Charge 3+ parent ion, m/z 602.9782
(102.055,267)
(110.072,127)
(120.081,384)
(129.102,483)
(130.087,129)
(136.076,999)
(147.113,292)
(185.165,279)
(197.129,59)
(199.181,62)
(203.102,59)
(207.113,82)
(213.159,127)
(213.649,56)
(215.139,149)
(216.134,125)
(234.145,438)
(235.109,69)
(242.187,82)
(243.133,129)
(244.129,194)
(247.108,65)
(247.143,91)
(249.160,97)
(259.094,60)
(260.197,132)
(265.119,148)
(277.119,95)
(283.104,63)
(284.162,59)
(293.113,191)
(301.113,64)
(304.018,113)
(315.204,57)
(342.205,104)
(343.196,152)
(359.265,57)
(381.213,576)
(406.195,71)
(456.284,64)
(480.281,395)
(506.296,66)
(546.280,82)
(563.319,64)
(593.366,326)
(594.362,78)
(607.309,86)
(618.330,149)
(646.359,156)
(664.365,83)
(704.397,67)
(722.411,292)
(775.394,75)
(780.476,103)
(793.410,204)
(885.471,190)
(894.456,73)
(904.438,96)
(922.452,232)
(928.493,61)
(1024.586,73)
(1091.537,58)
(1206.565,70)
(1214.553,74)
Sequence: KLTYGTEEYEIVFSK (99%)
Precursor error: +2.2 ppm
Source protein: Competence/damage-inducible domain-containing protein (HCBAA847_2010, A0AAI8MP95)
Protein positions: 157-171
Observed mass: 1805.913 Da
Marked peaks: Imm-E (102.055) | Imm-F (120.081) | y1-H2O (129.102) | y1-NH3 (130.087) | Imm-Y (136.076) | y1 (147.113) | int IV-CO (185.165) | int LT-H2O (197.129) | int FS-CO (207.113) | int IV (213.159) | int LT (215.139) | y2-H2O (216.134) | y2 (234.145) | int FS (235.109) | b2 (242.187) | int EI (243.133) | int TY-H2O (247.108) | int VF (247.143) | int EE (259.094) | int TY (265.119) | int EY (293.113) | int EIV (342.205) | y3 (381.213) | int YEI (406.195) | y4 (480.281) | b4 (506.296) | b5 (563.319) | y5 (593.366) | b6-H2O (646.359) | b6 (664.365) | y6-H2O (704.397) | y6 (722.411) | b7-H2O (775.394) | b7 (793.410) | y7 (885.471) | a8 (894.456) | b8-H2O (904.438) | b8 (922.452) | b10 (1214.553)

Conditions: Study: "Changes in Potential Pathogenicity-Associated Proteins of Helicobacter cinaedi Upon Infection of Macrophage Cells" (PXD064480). The biological material was derived from Helicobacter cinaedi CCUG 18818 = ATCC BAA-847. Experimental condition: strain: ATCC BAA-847. Digested with trypsin. Data were collected on Q Exactive HF.